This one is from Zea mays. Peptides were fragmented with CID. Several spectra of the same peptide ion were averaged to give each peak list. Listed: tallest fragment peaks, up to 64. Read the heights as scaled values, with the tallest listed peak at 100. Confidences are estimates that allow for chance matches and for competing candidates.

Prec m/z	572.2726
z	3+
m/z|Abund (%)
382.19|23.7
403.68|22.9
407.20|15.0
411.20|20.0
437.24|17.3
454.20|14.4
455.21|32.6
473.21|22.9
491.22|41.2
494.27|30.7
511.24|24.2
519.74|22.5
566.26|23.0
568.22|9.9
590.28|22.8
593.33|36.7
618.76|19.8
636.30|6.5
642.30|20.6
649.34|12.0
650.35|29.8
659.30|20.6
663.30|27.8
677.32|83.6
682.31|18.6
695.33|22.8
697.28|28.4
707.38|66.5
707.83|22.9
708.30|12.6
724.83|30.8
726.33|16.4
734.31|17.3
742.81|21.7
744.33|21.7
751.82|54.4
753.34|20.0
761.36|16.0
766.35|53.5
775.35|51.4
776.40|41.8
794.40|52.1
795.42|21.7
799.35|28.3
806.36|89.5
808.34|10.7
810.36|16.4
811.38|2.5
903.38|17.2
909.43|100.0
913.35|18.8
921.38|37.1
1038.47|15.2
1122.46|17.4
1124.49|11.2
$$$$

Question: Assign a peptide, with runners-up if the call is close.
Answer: VLSHGVGGSDESVHSTF
Reliability: secure
Other possibilities: none found

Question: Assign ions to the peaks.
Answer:
403.68 → y7^2
411.20 → internal SVHS
437.24 → b4
473.21 → y4-H2O
491.22 → y4
494.27 → b5
519.74 → b11^2
566.26 → prec-H2O^3
590.28 → y5
593.33 → b6
650.35 → b7
659.30 → y6-H2O
677.32 → y6
707.38 → b8
708.30 → y14^2
724.83 → b15^2
742.81 → y15-H2O^2
751.82 → y15^2
766.35 → b16-H2O^2
775.35 → b16^2
776.40 → b9-H2O
794.40 → b9
799.35 → y16-H2O^2
806.36 → y7
903.38 → y8-H2O
909.43 → b10
921.38 → y8
1038.47 → b11
1122.46 → y11